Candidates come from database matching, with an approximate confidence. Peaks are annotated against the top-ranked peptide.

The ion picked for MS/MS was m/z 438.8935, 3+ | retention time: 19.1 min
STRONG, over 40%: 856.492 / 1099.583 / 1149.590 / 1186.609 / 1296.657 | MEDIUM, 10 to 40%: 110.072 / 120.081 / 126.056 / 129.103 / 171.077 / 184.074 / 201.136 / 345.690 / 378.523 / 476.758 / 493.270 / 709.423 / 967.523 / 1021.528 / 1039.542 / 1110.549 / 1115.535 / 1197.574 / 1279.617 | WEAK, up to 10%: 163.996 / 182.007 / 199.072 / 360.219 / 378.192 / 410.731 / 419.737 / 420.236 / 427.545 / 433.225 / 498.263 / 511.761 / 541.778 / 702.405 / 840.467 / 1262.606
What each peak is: y5++ (360.219), y6 (856.492), y7++ (493.270), y8 (1099.583), y9 (1186.609), b8 (1021.528), b9 (1149.590), y5-NH3 (702.405), y6-NH3++ (420.236), y7-H2O (967.523), y8-NH3++ (541.778), b2-NH3 (199.072), immonium H (110.072), immonium F (120.081)
Best match: QSNEHLRRQF
Confidence: 0.99
Calculated mass: 1313.6589 Da
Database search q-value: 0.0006
Species: Homo sapiens
Observed mass: 1313.659 Da

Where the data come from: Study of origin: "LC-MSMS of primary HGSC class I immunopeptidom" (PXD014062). The sample comes from Homo sapiens. Sample details: material: ovarian tumor tissue; clinical group: high-grade serous ovarian carcinoma; extract: MHC class I immunoprecipitated peptides (W6/32). Note that the peptides were measured with no protease digestion. Instrument = Q Exactive HF.